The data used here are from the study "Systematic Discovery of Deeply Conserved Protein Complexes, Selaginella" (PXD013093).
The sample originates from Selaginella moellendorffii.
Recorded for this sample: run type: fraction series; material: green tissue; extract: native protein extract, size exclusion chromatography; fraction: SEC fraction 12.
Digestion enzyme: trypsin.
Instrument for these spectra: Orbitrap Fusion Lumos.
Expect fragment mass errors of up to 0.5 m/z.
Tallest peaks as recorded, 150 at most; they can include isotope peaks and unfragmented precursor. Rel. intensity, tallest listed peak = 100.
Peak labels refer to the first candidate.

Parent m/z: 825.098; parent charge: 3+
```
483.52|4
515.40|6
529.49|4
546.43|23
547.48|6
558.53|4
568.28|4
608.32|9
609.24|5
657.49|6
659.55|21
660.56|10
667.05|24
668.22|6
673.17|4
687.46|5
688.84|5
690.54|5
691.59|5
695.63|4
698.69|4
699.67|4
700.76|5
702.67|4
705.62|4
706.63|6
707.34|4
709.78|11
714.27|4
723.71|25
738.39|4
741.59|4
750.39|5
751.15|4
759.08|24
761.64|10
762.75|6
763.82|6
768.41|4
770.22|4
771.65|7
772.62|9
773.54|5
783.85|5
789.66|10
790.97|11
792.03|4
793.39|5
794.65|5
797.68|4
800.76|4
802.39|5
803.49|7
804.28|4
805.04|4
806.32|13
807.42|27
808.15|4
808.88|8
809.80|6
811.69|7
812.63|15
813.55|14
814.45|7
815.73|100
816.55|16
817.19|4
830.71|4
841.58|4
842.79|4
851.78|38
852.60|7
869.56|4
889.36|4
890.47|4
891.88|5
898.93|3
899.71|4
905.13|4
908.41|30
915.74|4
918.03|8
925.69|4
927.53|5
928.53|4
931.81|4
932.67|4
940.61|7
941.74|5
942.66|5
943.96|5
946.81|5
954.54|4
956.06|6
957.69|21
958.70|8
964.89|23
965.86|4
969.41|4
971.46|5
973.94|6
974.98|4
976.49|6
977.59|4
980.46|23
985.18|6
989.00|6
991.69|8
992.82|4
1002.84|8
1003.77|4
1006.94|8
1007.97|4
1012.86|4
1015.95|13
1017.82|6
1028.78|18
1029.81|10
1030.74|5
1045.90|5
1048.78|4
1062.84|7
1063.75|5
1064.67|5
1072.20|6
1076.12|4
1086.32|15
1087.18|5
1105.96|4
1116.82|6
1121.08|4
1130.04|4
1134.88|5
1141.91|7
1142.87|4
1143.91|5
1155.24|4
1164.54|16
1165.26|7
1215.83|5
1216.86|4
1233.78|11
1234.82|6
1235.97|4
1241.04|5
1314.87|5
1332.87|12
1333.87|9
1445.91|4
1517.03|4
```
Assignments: 515.40 [b5], 546.43 [y5], 547.48 [y5 13C], 659.55 [y6], 660.56 [y6 13C], 667.05 [b14^2], 687.46 [b7], 723.71 [b15^2], 759.08 [b16^2], 772.62 [y7], 773.54 [y7 13C], 806.32 [y16-18^2], 812.63 [y8-17], 851.78 [b18^2], 908.41 [b19^2], 957.69 [y9], 958.70 [y9 13C], 964.89 [b20^2], 980.46 [y20^2], 1006.94 [y21-18^2], 1015.95 [y21^2], 1028.78 [y10], 1029.81 [y10 13C], 1086.32 [b22^2], 1141.91 [y11], 1142.87 [y11 13C], 1164.54 [b24^2], 1233.78 [b13], 1234.82 [b13 13C], 1332.87 [b14], 1333.87 [b14 13C], 1445.91 [b15]
Top candidate: TNDLAGDGTTTSVVLAQGLINEGVK
ID confidence: 0.99
Lower-ranked matches: -
Elemental formula: C104H177N29O40
Explained intensity: 39%
Neutral mass: 2472.272 Da
Residues the ladder does not order: T1-L4, G6-D7, G8-V13, Q17-G18, N21-E22, G23-V24